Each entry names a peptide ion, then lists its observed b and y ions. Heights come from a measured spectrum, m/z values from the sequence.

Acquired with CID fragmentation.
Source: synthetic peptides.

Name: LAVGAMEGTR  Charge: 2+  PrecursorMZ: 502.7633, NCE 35
175.119(20) y1
185.128(180) b2
276.167(30) y2
284.197(110) b3
332.658(10) y6^2
333.188(150) y3
341.218(50) b4
361.169(10) y7^2
410.703(999) y8^2
412.255(120) b5
446.221(50) y9^2
462.231(140) y4
543.296(80) b6
593.271(260) y5
664.308(150) y6
672.339(80) b7
721.330(689) y7
729.360(30) b8
820.398(430) y8
830.408(20) b9
891.435(40) y9

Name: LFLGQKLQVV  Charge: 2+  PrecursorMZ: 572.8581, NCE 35
217.155(110) y2
261.160(250) b2
345.213(40) y3
374.244(120) b3
431.265(30) b4
442.782(150) y8^2
458.297(70) y4
464.784(150) b8^2
514.319(999) b9^2
516.316(100) y9^2
559.324(190) b5
586.392(70) y5
687.419(50) b6
714.451(80) y6
771.472(260) y7
800.503(70) b7
884.556(340) y8
928.561(350) b8
1027.630(50) b9

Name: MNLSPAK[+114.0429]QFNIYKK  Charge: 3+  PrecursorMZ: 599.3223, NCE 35
219.639(30) y3^2
246.091(150) b2
359.175(80) b3
428.721(50) b7^2
446.207(40) b4
543.260(20) b5
551.355(10) y4
591.835(60) y8^2
627.354(10) y9^2
675.880(330) y10^2
719.396(440) y11^2
775.938(999) y12^2
812.466(10) y6
825.427(60) b13^2
832.960(599) y13^2

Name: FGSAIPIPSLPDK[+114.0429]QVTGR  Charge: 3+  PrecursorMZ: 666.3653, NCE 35
363.166(50) b4
401.730(20) y6^2
432.257(10) y4
459.244(50) y7^2
476.250(200) b5
507.770(70) y8^2
656.354(160) y11^2
686.387(20) b7
761.423(999) y13^2
783.440(10) b8
817.965(150) y14^2
853.483(40) y15^2
896.999(60) y16^2
925.510(20) y17^2
1014.533(20) y8

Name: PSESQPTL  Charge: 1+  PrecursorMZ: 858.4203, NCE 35
314.135(100) b3
330.202(130) y3
401.167(70) b4
458.261(50) y4
529.225(999) b5
545.293(20) y5
626.278(60) b6
674.336(20) y6
727.326(140) b7
761.368(10) y7